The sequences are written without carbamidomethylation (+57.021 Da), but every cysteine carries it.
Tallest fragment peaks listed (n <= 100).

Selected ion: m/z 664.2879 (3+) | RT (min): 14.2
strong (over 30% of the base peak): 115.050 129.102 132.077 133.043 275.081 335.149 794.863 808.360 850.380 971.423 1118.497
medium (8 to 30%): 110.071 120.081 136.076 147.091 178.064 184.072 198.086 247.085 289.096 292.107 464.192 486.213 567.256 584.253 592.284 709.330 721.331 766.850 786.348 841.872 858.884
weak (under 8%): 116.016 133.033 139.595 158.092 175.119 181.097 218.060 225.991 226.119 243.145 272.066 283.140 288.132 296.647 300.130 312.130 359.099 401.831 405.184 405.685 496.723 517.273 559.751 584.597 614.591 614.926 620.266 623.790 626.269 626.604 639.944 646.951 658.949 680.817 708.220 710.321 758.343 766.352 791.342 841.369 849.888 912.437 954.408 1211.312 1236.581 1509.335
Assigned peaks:
  175.119 y1
  335.149 y2
  464.192 y3
  592.284 y4
  296.647 y4 2+
  721.331 y5
  808.360 y6
  971.423 y7
  486.213 y7 2+
  1118.497 y8
  559.751 y8 2+
  623.790 y9 2+
  680.817 y10 2+
  709.330 y11 2+
  766.352 y12 2+
  794.863 y13 2+
  858.884 y14 2+
  115.050 b2
  275.081 b3
  158.092 y1-NH3
  288.132 y4-NH3 2+
  791.342 y6-NH3
  954.408 y7-NH3
  786.348 y13-NH3 2+
  849.888 y14-H2O 2+
  850.380 y14-NH3 2+
  247.085 a3
  218.060 GC internal
  243.145 NK internal
  289.096 CQ internal
  300.130 QGN internal
  120.081 imm. F
  133.043 imm. C(cam)
  136.076 imm. Y
Call: GGCQGNGNKFYSEKECR
Match confidence: very strong
Competing matches: none close
Modified residues: only the fixed ones | Theoretical neutral mass: 1989.8421 Da | Precursor mass error: -0.1 ppm | Cleavages seen: 15 of 16 | Protein: Protein AMBP (AMBP, P02760) | Location: 318-334 | Neutral mass: 1989.842 Da | Stretches of unproven order: none

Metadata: This one is from Homo sapiens. The sample: material: urine; clinical group: healthy; extract: protein fraction (ultrafiltration retentate, digested); fraction: fraction 7-9; method: LC-MS/MS, Q Exactive. The fragmentation method was HCD.